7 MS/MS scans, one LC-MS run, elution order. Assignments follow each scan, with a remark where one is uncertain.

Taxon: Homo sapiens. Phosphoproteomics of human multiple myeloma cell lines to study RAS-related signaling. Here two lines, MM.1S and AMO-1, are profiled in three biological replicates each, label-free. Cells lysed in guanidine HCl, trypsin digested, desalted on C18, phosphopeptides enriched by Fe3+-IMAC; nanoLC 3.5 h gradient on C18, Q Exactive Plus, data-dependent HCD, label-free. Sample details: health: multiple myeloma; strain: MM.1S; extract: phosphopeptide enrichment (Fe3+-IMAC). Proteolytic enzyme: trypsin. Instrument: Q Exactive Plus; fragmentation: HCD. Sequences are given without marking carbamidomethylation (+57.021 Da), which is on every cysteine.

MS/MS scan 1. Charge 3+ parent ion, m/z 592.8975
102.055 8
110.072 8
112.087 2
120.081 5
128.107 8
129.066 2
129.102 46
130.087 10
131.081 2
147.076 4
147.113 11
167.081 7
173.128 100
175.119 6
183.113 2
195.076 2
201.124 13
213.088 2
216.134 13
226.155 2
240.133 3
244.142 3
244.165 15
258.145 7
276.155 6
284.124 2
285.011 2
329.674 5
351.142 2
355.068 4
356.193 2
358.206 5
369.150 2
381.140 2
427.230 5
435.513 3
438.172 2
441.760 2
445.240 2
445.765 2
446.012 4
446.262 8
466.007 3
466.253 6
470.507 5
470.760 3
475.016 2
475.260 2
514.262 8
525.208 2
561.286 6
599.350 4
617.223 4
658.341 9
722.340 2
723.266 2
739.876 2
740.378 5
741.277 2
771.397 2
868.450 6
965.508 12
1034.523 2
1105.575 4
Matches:
  SSGHS[+79.9663]SSELS[+79.9663]PDAVEK, 0.35
  SSGHSSS[+79.9663]ELS[+79.9663]PDAVEK, 0.25
  SSGHSS[+79.9663]SELS[+79.9663]PDAVEK, 0.20
  SS[+79.9663]GHSSSELS[+79.9663]PDAVEK, 0.10
Too few site-determining ions to place the modification firmly.
Interpreted peaks (first sequence): 129.102: y1-H2O, 147.113: y1, 130.087: y1-NH3, 658.341: y6, 446.262: y4, 102.055: imm E, 110.072: imm H, 258.145: y2-H2O, 276.155: y2, 561.286: y5, 329.674: y6 2+, 147.076: a2, 617.223: b12-H3PO4 2+, 741.277: b8-H3PO4, 284.124: int. PDA, 525.208: b6-H3PO4, 438.172: b5-H3PO4, 369.150: b4, 351.142: b4-H2O

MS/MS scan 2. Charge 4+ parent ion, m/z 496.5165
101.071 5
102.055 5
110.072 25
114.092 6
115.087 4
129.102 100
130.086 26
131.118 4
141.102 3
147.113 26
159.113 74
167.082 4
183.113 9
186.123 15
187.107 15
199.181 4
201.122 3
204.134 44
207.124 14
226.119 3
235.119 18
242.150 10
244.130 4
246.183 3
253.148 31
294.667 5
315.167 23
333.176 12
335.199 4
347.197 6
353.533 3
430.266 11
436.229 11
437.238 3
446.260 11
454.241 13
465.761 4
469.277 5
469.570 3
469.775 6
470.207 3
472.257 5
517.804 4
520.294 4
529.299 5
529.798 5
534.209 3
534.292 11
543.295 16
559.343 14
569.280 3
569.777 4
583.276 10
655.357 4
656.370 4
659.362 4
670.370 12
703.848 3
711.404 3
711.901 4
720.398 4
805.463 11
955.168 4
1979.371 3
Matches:
  EVRS[+79.9663]PTKAPHLQLIEGK, 0.90
  EVRSPT[+79.9663]KAPHLQLIEGK, 0.10
Too few site-determining ions to place the modification firmly.
Interpreted peaks (first sequence): 129.102: y1-H2O, 204.134: y2, 147.113: y1, 130.086: y1-NH3, 110.072: imm H, 315.167: y3-H2O, 543.295: b10-H3PO4 2+, 187.107: y2-NH3, 186.123: y2-H2O, 559.343: y5, 454.241: b4-H3PO4, 333.176: y3, 670.370: y6-NH3, 446.260: y4, 583.276: b10-H2O 2+, 469.775: y8 2+ M+1, 469.277: y8 2+, 102.055: a1, 101.071: imm Q, 517.804: y9 2+, 335.199: y6-H2O 2+, 201.122: a2, 534.209: b4-H2O, 703.848: b12-H2O 2+

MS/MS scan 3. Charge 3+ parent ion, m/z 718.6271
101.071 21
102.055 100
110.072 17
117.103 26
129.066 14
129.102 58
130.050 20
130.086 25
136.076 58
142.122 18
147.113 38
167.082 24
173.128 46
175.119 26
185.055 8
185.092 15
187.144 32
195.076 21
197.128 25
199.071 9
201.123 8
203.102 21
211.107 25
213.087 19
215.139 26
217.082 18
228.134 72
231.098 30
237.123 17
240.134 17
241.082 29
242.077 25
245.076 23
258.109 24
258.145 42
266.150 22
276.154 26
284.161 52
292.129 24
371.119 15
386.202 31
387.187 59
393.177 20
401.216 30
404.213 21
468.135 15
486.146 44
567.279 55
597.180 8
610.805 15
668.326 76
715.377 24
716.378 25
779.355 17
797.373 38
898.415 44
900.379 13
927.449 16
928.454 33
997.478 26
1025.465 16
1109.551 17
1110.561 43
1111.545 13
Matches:
  LTS[+79.9663]IGSDEDEETETYQEK, 0.55
  LTSIGS[+79.9663]DEDEETETYQEK, 0.35
  LT[+79.9663]SIGSDEDEETETYQEK, 0.05
Too few site-determining ions to place the modification firmly.
Interpreted peaks (first sequence): 102.055: imm E, 668.326: y5, 387.187: y3-NH3, 136.076: imm Y, 129.102: y1-H2O, 567.279: y4, 284.161: b3-H3PO4, 898.415: y7, 258.145: y2-H2O, 147.113: y1, 797.373: y6, 187.144: a2, 386.202: y3-H2O, 215.139: b2, 276.154: y2, 197.128: b2-H2O, 130.086: y1-NH3, 101.071: imm Q, 404.213: y3, 393.177: int. TYQ, 779.355: y6-H2O

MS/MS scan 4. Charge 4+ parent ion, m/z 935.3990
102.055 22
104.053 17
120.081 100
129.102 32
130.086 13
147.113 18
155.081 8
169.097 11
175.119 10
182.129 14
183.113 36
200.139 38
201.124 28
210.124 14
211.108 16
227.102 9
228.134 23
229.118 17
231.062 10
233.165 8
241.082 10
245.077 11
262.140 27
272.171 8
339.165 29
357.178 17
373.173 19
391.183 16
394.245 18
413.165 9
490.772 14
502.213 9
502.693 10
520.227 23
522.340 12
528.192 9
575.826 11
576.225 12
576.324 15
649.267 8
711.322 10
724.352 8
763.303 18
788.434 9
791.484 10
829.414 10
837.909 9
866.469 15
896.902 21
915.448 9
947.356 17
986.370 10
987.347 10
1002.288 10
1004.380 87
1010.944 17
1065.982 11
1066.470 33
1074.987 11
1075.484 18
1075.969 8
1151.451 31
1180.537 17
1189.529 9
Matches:
  QVEPPAKKPATPAEDDEDDDIDLFGS[+79.9663]DNEEEDK, 0.90
Interpreted peaks: 120.081: imm F, 1004.380: y9-H3PO4, 200.139: a2, 1066.470: b20-NH3 2+, 129.102: y1-H2O, 1151.451: y10-H3PO4, 339.165: b3-H2O, 201.124: int. VE-CO, 262.140: y2, 228.134: b2, 520.227: y4, 102.055: imm E, 373.173: y3-H2O, 394.245: int. PPAK, 147.113: y1, 1075.484: b20 2+ M+1, 763.303: y6, 947.356: y8-H3PO4, 229.118: int. VE, 357.178: b3, 1180.537: b22-NH3 2+, 211.108: b2-NH3, 391.183: y3, 210.124: b2-H2O, 130.086: y1-NH3, 522.340: int. PPAKK, 576.225: y10-H3PO4 2+, 1065.982: b20-H2O 2+, 245.077: int. ED, 1074.987: b20 2+, 169.097: int. PA, 231.062: int. DD, 829.414: b16-NH3 2+, 502.693: y9-H3PO4 2+, 227.102: int. EP, 837.909: b16 2+, 502.213: y4-H2O, 413.165: int. PAED, 528.192: int. PAEDD, 649.267: y5

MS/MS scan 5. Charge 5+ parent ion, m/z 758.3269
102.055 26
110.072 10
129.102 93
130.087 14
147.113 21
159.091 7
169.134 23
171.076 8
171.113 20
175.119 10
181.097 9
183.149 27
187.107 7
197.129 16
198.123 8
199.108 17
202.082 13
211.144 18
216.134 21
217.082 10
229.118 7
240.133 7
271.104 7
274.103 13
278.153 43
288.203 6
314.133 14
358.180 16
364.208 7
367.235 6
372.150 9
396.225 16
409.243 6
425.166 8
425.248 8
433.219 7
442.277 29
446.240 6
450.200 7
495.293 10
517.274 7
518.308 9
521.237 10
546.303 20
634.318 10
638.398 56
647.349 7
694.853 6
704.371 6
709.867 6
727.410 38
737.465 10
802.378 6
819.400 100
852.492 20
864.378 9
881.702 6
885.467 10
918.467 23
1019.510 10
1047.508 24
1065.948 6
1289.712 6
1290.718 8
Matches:
  REFITGDVEPTDAESEWHS[+79.9663]ENEEEEKLAGDMK, 0.65
  REFITGDVEPTDAES[+79.9663]EWHSENEEEEKLAGDMK, 0.15
  REFITGDVEPT[+79.9663]DAESEWHSENEEEEKLAGDMK, 0.10
Too few site-determining ions to place the modification firmly.
Interpreted peaks (first sequence): 819.400: b7, 129.102: y1-H2O, 278.153: y2, 102.055: imm E, 1047.508: b9, 918.467: b8, 147.113: y1, 546.303: b4, 130.087: y1-NH3, 314.133: int. PTD, 274.103: int. TGD, 634.318: y6, 521.237: y5, 110.072: imm H, 1019.510: a9, 864.378: y15-H3PO4 2+, 518.308: a4, 159.091: imm W, 647.349: b5, 450.200: y4, 433.219: b3, 802.378: b7-NH3, 704.371: b6

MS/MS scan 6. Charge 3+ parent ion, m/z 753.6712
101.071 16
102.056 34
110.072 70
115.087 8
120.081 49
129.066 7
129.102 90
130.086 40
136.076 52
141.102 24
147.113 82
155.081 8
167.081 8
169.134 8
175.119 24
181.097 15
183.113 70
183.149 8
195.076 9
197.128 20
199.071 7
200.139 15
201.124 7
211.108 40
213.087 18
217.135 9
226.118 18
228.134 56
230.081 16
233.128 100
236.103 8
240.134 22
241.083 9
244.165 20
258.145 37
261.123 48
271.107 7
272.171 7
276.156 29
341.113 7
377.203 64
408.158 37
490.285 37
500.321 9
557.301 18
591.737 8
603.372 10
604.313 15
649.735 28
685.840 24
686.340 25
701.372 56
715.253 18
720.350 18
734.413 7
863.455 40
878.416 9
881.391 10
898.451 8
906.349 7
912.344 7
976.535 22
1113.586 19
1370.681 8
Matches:
  INPYM[+15.9949]SS[+79.9663]PCHIEMILTEK, 0.90
  INPY[+79.9663]M[+15.9949]SSPCHIEMILTEK, 0.05
Too few site-determining ions to place the modification firmly.
Interpreted peaks (first sequence): 233.128: int. PY-CO, 129.102: y1-H2O, 147.113: y1, 110.072: imm H, 377.203: y3, 228.134: b2, 136.076: imm Y, 261.123: int. PY, 130.086: y1-NH3, 211.108: b2-NH3, 863.455: y7, 408.158: int. PYM[+15.9949], 258.145: y2-H2O, 490.285: y4, 102.056: imm E, 276.156: y2, 686.340: y11 2+ M+1, 685.840: y11 2+, 976.535: y8, 1113.586: y9, 720.350: y12-H3PO4 2+, 557.301: y9 2+, 200.139: a2, 603.372: y5, 1370.681: y11, 734.413: y6

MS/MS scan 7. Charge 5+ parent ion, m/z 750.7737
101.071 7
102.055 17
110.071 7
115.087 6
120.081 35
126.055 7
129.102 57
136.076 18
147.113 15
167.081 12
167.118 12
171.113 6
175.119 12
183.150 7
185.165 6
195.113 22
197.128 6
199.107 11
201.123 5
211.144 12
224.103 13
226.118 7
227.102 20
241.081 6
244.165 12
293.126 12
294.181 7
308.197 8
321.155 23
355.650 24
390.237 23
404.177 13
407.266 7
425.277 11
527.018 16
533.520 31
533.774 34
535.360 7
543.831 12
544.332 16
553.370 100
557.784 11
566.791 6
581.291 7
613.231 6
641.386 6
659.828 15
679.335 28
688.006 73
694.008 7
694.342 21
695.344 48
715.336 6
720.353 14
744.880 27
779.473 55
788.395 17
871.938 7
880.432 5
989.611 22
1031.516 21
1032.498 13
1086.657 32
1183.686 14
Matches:
  KPSKYPLCSADAAVSTT[+79.9663]PPGS[+79.9663]PPPPPPLPEPPVLK, 0.70
  KPSKYPLCSADAAVST[+79.9663]TPPGS[+79.9663]PPPPPPLPEPPVLK, 0.15
Too few site-determining ions to place the modification firmly.
Interpreted peaks (first sequence): 553.370: y5, 129.102: y1-H2O, 779.473: y7, 695.344: b13 2+, 1086.657: y10, 744.880: b14 2+, 390.237: y7 2+, 989.611: y9, 136.076: imm Y, 102.055: imm E, 788.395: b15 2+, 544.332: y10 2+ M+1, 659.828: b12 2+, 147.113: y1, 543.831: y10 2+, 557.784: b10-H2O 2+, 308.197: int. PPL, 294.181: int. PPV, 407.266: int. PPVL, 566.791: b10 2+, 880.432: b17-H3PO4 2+